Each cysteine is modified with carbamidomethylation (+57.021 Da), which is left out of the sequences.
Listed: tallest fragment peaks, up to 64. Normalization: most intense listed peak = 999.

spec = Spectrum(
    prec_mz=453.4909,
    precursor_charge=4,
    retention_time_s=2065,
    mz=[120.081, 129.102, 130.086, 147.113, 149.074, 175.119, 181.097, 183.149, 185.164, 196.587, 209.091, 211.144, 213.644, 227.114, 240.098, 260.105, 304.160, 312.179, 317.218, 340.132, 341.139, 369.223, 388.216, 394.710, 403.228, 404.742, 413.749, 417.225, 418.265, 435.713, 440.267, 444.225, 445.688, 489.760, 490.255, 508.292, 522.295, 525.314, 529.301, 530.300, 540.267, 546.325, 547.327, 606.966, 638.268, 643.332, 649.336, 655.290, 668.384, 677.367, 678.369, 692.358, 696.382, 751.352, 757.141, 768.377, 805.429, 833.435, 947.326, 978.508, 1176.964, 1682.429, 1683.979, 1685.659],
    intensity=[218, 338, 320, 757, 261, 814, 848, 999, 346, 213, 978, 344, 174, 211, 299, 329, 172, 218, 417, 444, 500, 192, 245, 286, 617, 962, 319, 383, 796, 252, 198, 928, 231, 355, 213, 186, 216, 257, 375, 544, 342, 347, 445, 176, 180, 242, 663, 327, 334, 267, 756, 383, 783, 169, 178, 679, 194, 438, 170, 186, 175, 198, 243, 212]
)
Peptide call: SRPLANGHPILN(+0.98)NNHR
How sure: moderate, 75%
Other contenders: SRPLANGHPILNNN(+0.98)HR - very weak, 15%; SRPLANGHPILNN(+0.98)NHR - very weak, 10%
Organism: Homo sapiens
Fragment ions (top candidate):
- 175.12: y1
- 227.11: b2-NH3
- 312.18: y2
- 417.23: b8^2+
- 489.76: y8^2+
- 508.29: b5-NH3
- 522.30: b10^2+
- 525.31: b5
- 540.27: y4
- 638.27: y5-NH3
- 655.29: y5
- 668.38: a7
- 678.37: b7-H2O
- 696.38: b7
- 751.35: y6-NH3
- 768.38: y6
- 833.44: b8
- 978.51: y8

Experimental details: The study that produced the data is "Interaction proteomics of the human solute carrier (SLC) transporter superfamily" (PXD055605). Sample origin: Homo sapiens. Recorded for this sample: strain: HEK 293 Jump In T-REx; material: cells; genotype: overexpression of strep-HA-tagged SLC15A3; treatment: doxycycline induction; dose: 1 µg/mL doxycycline; time: 24 h induction; medium: high-glucose DMEM with 10% FBS; extract: StrepTactin affinity purification. Proteins were proteolysed with trypsin. Instrument used: Q Exactive. Fragmentation used: HCD.